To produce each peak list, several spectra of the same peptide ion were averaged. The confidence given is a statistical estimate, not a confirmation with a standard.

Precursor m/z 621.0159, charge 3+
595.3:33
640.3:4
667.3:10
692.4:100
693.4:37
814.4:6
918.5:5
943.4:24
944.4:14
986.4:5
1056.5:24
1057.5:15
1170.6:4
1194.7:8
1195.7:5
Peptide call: TTDLVHFELLPGLLHR (highly likely)
Mods: none; Theoretical neutral mass: 1860.0258 Da; Intensity explained: 96%; Bonds covered: 6 of 15
Fragment assignments:
- 595.3: y5
- 667.3: b6
- 692.4: y6
- 693.4: y6 isotope
- 814.4: b7
- 918.5: y8
- 943.4: b8
- 944.4: b8 isotope
- 1056.5: b9
- 1057.5: b9 isotope
- 1194.7: y10
- 1195.7: y10 isotope

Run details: Derived from Zea mays. MS2 fragmentation method: HCD. Fragment tolerance: 0.5 m/z.